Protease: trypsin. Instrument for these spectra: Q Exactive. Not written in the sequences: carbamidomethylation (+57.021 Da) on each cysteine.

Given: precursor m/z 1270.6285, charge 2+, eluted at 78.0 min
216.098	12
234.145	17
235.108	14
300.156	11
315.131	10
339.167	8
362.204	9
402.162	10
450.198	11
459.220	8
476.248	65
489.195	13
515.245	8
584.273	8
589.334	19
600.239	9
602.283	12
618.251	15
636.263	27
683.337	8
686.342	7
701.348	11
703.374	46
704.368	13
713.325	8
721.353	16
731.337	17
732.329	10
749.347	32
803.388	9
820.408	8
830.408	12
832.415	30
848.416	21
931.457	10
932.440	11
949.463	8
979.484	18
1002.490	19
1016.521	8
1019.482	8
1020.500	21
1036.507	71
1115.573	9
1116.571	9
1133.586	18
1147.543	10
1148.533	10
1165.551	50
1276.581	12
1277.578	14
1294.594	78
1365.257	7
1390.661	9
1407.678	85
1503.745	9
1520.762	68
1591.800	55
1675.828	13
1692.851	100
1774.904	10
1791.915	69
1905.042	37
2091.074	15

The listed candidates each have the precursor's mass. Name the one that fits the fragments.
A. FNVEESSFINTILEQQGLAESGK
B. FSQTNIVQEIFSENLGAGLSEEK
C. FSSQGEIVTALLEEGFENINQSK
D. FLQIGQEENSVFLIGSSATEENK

Choice C (FSSQGEIVTALLEEGFENINQSK).

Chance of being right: 0.99
Annotation: int SQ (216.10), y2 (234.15), b2 (235.11), int GEI (300.16), int QGE (315.13), y3 (362.20), int SQGE (402.16), b4 (450.20), y4-17 (459.22), y4 (476.25), y5 (589.33), b6-18 (618.25), b6 (636.26), y6-17 (686.34), y6 (703.37), y6 M+1 (704.37), a7 (721.35), b7-18 (731.34), b7-18 M+1 (732.33), b7 (749.35), b8-18 (830.41), y7 (832.42), b8 (848.42), b9-18 (931.46), b9-17 (932.44), b9 (949.46), y8 (979.48), b10-18 (1002.49), y9-17 (1019.48), b10 (1020.50), y9 (1036.51), b11-18 (1115.57), b11-18 M+1 (1116.57), b11 (1133.59), y10-18 (1147.54), y10-17 (1148.53), y10 (1165.55), y11-18 (1276.58), y11-17 (1277.58), y11 (1294.59), y12-17 (1390.66), y12 (1407.68), y13-17 (1503.75), y13 (1520.76), y14 (1591.80), y15-17 (1675.83), y15 (1692.85), y16-17 (1774.90), y16 (1791.92), y19 (2091.07)